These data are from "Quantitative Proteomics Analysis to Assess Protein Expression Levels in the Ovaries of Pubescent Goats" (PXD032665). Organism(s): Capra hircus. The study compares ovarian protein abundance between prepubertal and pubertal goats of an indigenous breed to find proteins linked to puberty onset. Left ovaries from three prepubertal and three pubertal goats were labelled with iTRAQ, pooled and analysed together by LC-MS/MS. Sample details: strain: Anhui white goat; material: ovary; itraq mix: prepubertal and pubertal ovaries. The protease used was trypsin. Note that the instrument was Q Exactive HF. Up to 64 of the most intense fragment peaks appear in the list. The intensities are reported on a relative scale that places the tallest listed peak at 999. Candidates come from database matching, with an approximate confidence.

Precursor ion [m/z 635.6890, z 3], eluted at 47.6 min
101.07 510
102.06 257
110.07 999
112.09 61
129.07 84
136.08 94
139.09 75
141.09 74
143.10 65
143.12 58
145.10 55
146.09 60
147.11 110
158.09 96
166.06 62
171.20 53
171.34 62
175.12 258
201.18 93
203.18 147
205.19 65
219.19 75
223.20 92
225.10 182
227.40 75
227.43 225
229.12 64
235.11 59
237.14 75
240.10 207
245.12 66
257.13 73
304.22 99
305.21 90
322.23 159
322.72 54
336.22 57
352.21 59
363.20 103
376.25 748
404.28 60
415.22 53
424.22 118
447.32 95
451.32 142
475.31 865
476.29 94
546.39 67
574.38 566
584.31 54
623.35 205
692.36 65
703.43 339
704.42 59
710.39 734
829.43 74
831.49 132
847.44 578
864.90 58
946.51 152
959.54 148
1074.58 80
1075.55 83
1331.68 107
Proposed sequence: [iTRAQ8plex]-AVVEQQVHSFLTSR (prob. 0.99)
Modified residues: an iTRAQ 8-plex tag on the N-terminus
Precursor error: +1.5 ppm
Matched intensity: 74%
Bond coverage: 12 of 13
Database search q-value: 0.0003
Precursor neutral mass: 1904.045 Da
Residues the ladder does not order: T12-S13
Explained peaks:
101.07  immonium Q
102.06  immonium E
110.07  immonium H
112.09  immonium R-NH3
158.09  y1-NH3
175.12  y1
225.10  int(HS)
229.12  int(VE)
235.11  int(SF)
237.14  int(VH)
245.12  y2-NH3
305.21  whole tag
363.20  y3
376.25  b1
415.22  y7-H2O 2+
424.22  y7 2+
447.32  a2
475.31  b2
476.29  y4
546.39  a3
574.38  b3
623.35  y5
692.36  y6-H2O
703.43  b4
710.39  y6
829.43  y7-H2O
831.49  b5
847.44  y7
946.51  y8
959.54  b6
1074.58  y9
1331.68  y11